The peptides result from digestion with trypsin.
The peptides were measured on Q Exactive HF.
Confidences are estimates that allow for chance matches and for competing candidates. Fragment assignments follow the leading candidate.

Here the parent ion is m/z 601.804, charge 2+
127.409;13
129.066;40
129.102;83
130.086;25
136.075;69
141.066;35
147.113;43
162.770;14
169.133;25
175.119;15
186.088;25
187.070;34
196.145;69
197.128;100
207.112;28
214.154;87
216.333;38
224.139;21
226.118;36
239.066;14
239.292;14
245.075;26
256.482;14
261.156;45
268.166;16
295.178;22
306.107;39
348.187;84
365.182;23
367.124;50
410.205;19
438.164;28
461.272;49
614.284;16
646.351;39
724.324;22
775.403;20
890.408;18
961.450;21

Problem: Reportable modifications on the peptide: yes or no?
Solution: No.

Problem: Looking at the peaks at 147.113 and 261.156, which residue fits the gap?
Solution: The spacing comes out at 114.043. That corresponds to asparagine (N), residue mass 114.043.

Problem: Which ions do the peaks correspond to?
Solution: 129.102: y1-18, 130.086: y1-17, 147.113: y1, 214.154: a2, 224.139: b2-18, 261.156: y2, 295.178: b3-18, 348.187: y3, 410.205: b4-18, 461.272: y4, 614.284: b6, 646.351: y6, 724.324: b7-18, 961.450: y9

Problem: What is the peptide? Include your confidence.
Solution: QLADEGQISNK
Confidence: 99%
Competing matches: none in contention